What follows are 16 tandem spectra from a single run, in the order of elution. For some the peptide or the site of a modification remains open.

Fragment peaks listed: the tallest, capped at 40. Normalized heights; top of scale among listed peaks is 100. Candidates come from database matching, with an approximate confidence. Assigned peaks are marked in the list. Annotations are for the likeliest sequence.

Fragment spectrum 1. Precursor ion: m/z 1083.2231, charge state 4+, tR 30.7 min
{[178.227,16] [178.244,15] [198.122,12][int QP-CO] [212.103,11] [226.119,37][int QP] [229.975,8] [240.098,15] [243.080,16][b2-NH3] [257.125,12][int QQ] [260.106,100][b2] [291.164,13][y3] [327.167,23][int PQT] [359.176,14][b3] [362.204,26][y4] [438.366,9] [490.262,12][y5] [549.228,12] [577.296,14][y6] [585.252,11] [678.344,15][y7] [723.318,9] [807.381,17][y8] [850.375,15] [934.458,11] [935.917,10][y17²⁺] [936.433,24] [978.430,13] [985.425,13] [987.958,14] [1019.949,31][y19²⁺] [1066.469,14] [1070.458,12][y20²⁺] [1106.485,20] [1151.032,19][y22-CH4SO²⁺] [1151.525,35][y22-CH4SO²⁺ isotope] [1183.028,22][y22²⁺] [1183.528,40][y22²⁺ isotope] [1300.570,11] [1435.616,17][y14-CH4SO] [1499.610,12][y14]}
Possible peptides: {"MQVDQEEPHTEEQQQQPQTPAENKAESEEM[+15.9949]ETSQAGSK": "90%"}
Cleavages seen: 13 of 37; Residues whose order the peaks leave open: M1-Q2, D4-Q16, P17-Q18, P20-A21, E22-K24, A25-M30, G36-K38

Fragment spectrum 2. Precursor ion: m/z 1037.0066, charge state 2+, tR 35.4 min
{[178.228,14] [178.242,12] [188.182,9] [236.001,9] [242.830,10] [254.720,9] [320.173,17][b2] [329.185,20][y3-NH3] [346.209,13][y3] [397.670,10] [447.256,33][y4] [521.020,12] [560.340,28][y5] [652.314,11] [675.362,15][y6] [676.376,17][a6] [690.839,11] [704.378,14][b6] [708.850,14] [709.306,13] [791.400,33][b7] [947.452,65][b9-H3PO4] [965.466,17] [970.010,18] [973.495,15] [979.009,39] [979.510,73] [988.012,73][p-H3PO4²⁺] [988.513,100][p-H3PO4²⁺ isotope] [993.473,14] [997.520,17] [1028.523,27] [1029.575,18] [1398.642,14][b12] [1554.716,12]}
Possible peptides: {"RYPSSISSS[+79.9663]PQKDLTQAK": "65%", "RYPSSISS[+79.9663]SPQKDLTQAK": "25%"}
Same sequence; the site is what is uncertain.

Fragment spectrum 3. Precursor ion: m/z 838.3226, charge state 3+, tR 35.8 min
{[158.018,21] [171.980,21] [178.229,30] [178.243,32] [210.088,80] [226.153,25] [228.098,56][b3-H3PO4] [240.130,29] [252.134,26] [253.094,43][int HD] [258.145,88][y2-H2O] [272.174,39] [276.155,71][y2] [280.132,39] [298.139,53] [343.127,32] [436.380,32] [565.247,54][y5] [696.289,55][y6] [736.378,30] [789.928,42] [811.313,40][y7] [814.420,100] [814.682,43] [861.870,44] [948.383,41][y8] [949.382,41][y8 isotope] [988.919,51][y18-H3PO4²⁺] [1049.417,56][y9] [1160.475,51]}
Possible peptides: {"AS[+79.9663]SIDSAS[+79.9663]NTELQTHDMSSDEK": "25%", "AS[+79.9663]SIDS[+79.9663]ASNTELQTHDMSSDEK": "20%", "ASS[+79.9663]IDSAS[+79.9663]NTELQTHDMSSDEK": "15%", "ASS[+79.9663]IDS[+79.9663]ASNTELQTHDMSSDEK": "10%"}
Same sequence; the site is what is uncertain.

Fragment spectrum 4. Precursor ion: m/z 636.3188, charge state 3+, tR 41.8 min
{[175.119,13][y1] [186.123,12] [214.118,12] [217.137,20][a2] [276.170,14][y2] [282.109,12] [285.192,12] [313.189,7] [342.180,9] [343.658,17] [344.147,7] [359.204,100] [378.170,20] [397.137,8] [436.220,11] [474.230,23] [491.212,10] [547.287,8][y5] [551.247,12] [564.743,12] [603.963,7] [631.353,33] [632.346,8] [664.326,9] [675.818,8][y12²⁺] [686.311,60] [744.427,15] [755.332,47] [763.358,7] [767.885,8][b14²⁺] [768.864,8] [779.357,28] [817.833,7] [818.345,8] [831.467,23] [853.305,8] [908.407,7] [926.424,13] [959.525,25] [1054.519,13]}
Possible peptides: {"MLQALSPKQS[+79.9663]PVSSPTR": "70%", "MLQALS[+79.9663]PKQSPVSSPTR": "20%"}
Same sequence; the site is what is uncertain.

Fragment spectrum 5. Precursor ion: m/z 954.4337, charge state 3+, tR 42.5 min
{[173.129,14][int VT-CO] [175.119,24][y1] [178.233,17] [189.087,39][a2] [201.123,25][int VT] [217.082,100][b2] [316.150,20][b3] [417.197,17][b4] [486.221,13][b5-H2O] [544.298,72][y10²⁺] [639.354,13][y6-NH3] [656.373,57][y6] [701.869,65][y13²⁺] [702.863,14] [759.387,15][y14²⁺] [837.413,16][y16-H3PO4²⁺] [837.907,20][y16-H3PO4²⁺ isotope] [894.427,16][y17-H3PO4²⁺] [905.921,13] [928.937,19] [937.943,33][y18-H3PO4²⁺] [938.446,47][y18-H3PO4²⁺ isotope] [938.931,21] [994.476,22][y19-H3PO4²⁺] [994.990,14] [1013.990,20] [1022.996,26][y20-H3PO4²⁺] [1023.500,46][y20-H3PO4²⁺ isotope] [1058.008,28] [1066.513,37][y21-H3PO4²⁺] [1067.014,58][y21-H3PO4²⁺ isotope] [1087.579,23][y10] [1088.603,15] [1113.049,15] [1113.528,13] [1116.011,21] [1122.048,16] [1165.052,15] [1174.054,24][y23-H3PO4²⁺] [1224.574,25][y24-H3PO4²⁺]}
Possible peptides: {"SEVTSQSGLSNS[+79.9663]SDSLDSSTRPPSVTR": "55%", "SEVTSQSGLSNSS[+79.9663]DSLDSSTRPPSVTR": "40%"}
Same sequence; the site is what is uncertain.

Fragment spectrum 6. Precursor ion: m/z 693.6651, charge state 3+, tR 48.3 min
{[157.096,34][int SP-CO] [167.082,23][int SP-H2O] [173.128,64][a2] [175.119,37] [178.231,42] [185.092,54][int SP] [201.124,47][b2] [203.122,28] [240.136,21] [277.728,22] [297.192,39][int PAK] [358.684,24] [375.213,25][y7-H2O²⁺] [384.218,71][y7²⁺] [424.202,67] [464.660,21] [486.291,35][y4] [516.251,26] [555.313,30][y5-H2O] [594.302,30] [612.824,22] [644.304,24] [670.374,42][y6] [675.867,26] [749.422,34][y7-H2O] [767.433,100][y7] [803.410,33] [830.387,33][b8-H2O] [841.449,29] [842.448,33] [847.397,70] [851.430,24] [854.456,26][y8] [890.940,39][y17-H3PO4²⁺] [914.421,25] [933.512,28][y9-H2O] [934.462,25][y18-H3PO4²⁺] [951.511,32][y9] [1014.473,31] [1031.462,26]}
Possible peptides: {"LSPAKS[+79.9663]PSLS[+79.9663]PSPPSPIEK": "60%", "LSPAKS[+79.9663]PS[+79.9663]LSPSPPSPIEK": "15%", "LSPAKSPS[+79.9663]LS[+79.9663]PSPPSPIEK": "15%"}
Same sequence; the site is what is uncertain.

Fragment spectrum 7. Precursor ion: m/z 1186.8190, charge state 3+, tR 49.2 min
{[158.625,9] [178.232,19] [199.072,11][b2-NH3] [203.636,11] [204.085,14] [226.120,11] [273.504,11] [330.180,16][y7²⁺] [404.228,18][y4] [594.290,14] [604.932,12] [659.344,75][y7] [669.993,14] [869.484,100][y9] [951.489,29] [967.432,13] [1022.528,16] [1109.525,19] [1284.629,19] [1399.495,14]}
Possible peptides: {"SQS[+79.9663]ELDDQHDYDSVASDEDTDQEPLPSAGATR": "15%", "SQSELDDQHDYDS[+79.9663]VASDEDTDQEPLPSAGATR": "15%", "SQSELDDQHDYDSVAS[+79.9663]DEDTDQEPLPSAGATR": "10%", "SQSELDDQHDYDSVASDEDT[+79.9663]DQEPLPSAGATR": "10%"}
Same sequence; the site is what is uncertain.

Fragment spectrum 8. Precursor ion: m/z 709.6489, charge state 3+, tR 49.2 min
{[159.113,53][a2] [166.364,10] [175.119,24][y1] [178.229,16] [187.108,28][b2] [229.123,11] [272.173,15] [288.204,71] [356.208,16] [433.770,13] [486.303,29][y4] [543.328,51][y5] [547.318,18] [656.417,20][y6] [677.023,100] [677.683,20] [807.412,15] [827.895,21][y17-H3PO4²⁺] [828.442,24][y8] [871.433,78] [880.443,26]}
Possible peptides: {"SVSTPSDAGSQDS[+79.9663]GDLGPLTR": "60%", "SVSTPSDAGS[+79.9663]QDSGDLGPLTR": "10%", "SVST[+79.9663]PSDAGSQDSGDLGPLTR": "10%", "SVSTPS[+79.9663]DAGSQDSGDLGPLTR": "5%"}
Same sequence; the site is what is uncertain.

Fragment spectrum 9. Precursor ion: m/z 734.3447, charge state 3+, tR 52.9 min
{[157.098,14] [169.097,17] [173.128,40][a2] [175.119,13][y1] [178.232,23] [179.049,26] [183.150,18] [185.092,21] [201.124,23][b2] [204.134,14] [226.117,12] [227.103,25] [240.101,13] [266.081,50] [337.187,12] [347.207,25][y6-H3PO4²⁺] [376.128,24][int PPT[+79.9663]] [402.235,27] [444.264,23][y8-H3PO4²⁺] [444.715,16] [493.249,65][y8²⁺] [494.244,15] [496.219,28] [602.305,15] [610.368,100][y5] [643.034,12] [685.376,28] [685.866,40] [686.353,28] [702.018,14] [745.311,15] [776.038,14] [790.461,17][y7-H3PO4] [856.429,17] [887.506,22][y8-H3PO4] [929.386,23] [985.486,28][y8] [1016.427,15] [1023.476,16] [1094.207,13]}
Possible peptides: {"SLSPSPDSSTAADPPT[+79.9663]PPQLR": "90%"}
Cleavages seen: 4 of 20; Residues whose order the peaks leave open: S1-L2, S3-D13, P14-T16, P17-L20

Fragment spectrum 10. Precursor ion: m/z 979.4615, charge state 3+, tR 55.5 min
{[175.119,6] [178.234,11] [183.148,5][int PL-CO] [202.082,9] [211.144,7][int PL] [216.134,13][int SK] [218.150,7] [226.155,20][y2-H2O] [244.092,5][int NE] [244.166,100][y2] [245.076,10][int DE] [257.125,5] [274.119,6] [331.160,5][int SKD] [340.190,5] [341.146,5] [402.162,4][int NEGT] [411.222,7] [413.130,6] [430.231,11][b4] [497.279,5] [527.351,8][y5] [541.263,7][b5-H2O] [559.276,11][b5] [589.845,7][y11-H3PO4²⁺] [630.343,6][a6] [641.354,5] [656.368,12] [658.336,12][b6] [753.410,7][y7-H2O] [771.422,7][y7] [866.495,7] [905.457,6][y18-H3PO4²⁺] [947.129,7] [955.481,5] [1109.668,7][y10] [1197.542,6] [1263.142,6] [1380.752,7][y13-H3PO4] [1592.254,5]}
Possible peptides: {"VSKDEVQNEGTAAESDS[+79.9663]PLKEDGLLPK": "85%"}
Cleavages seen: 7 of 26; Residues whose order the peaks leave open: V1-D4, Q7-S17, P18-K20, E21-D22, G23-L25, P26-K27

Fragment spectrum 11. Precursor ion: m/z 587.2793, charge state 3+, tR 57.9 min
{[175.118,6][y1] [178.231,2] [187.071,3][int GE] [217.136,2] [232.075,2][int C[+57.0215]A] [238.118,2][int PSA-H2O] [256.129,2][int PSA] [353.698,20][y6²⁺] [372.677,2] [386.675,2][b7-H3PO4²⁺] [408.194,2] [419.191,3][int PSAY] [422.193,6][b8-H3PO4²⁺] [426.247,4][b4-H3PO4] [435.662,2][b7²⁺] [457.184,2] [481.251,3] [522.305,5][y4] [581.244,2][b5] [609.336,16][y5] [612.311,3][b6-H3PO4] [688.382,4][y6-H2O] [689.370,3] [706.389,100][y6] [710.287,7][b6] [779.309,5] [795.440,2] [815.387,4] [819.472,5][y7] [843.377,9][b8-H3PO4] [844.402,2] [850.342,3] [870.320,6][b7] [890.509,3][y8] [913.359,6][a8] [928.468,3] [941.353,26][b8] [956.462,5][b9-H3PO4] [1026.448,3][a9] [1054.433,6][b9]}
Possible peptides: {"SRS[+79.9663]IGEC[+57.0215]ALPSAYIR": "65%", "S[+79.9663]RSIGEC[+57.0215]ALPSAYIR": "30%"}
Same sequence; the site is what is uncertain.

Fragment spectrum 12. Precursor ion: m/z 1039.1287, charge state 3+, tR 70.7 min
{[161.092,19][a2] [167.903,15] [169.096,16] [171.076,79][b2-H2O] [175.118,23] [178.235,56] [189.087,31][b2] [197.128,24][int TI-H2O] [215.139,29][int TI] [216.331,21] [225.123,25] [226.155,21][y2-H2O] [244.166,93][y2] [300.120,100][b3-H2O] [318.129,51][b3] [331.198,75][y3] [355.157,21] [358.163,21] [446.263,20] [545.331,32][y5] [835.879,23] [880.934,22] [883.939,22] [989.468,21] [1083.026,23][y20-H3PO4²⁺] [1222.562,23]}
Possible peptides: {"STELGSDYYELSDSRGSAQES[+79.9663]LDTISPK": "30%", "STELGSDYYELSDSRGS[+79.9663]AQESLDTISPK": "10%", "STELGSDYYELS[+79.9663]DSRGSAQESLDTISPK": "10%", "STELGSDYYELSDS[+79.9663]RGSAQESLDTISPK": "10%"}
Same sequence; the site is what is uncertain.

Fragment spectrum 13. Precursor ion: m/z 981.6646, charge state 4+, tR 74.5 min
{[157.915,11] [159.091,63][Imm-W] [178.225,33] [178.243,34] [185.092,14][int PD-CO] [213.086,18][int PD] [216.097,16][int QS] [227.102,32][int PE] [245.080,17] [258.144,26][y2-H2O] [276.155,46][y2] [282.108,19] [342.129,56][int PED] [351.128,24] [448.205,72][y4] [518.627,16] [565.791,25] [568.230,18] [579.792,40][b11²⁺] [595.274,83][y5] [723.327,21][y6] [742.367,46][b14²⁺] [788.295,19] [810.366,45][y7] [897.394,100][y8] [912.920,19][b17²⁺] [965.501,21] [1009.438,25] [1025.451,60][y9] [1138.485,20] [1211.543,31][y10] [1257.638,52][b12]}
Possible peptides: {"KC[+57.0215]TIAGVAYGHVPEPEDYGC[+57.0215]S[+79.9663]PDEWQSSQFGDEK": "75%", "KC[+57.0215]TIAGVAYGHVPEPEDY[+79.9663]GC[+57.0215]SPDEWQSSQFGDEK": "10%"}
Same sequence; the site is what is uncertain.

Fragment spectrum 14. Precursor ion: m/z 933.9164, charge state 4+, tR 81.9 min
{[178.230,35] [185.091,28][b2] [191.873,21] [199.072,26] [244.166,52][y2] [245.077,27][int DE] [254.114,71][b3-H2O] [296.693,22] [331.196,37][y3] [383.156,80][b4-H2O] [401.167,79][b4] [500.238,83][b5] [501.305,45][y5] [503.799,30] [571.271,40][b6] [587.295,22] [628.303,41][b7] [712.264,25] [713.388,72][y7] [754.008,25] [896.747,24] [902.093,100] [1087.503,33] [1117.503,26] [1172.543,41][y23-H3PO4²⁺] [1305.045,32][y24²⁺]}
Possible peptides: {"[+42.0106]-AASEVAGLGAGTPS[+79.9663]PSESSALC[+57.0215]ASKSDES[+79.9663]LPDGLSPK": "15%", "[+42.0106]-AASEVAGLGAGTPS[+79.9663]PSESSALC[+57.0215]ASKS[+79.9663]DESLPDGLSPK": "10%", "[+42.0106]-AASEVAGLGAGTPS[+79.9663]PSESSALC[+57.0215]AS[+79.9663]KSDESLPDGLSPK": "5%", "[+42.0106]-AASEVAGLGAGT[+79.9663]PSPSESSALC[+57.0215]ASKSDES[+79.9663]LPDGLSPK": "5%"}
Same sequence; the site is what is uncertain.

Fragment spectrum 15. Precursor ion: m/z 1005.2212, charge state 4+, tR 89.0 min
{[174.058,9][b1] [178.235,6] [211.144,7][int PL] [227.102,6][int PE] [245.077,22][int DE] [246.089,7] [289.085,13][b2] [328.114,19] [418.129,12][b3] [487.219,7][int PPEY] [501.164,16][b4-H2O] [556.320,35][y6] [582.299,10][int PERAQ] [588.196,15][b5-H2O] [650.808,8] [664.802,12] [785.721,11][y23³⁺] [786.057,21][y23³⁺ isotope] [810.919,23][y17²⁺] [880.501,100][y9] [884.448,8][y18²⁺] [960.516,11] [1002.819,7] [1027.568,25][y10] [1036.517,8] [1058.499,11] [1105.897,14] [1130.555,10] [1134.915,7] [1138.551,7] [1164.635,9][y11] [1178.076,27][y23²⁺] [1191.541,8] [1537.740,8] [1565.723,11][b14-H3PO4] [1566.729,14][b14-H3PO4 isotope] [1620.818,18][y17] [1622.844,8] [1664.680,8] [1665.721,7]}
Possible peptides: {"[+42.0106]-MDETSPLVS[+79.9663]PERAQPPEYTFPSGSGAHFPQVPGGAVR": "35%", "[+42.0106]-MDETS[+79.9663]PLVSPERAQPPEYTFPSGSGAHFPQVPGGAVR": "35%", "[+42.0106]-MDET[+79.9663]SPLVSPERAQPPEYTFPSGSGAHFPQVPGGAVR": "20%"}
Same sequence; the site is what is uncertain.

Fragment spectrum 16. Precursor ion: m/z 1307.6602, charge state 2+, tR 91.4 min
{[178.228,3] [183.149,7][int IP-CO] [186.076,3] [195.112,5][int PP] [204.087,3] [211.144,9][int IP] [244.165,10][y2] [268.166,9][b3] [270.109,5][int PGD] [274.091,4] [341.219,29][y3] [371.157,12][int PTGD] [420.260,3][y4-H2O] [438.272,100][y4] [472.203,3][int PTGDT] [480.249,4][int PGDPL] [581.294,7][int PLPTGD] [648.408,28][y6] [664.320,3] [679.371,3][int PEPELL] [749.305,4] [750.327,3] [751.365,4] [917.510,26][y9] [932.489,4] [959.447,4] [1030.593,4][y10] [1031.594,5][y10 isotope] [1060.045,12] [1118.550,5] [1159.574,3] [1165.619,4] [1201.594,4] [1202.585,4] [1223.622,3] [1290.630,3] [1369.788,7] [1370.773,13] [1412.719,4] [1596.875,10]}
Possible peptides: {"GIPLPTGDTS[+79.9663]PEPELLPGDPLPPPK": "75%", "GIPLPTGDT[+79.9663]SPEPELLPGDPLPPPK": "15%"}
Same sequence; the site is what is uncertain.

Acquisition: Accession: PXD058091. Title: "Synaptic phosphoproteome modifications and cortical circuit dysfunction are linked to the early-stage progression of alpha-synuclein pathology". The material is from Mus musculus. Mice were injected in the cortex or striatum with mouse alpha-synuclein preformed fibrils (PFFs) or monomeric alpha-synuclein as control to model early synucleinopathy. Phosphoproteomics of sensorimotor cortex homogenates 3 months post-injection compares PFF- versus monomer-injected animals for each injection site. Recorded for this sample: strain: C57; material: sensorimotor cortex homogenate; treatment: alpha-synuclein preformed fibrils; time: 3 months post-injection; extract: phosphopeptide enrichment (PolyMAC). Digestion enzyme: trypsin. Spectra were acquired by HCD fragmentation; the instrument was Orbitrap Fusion Lumos.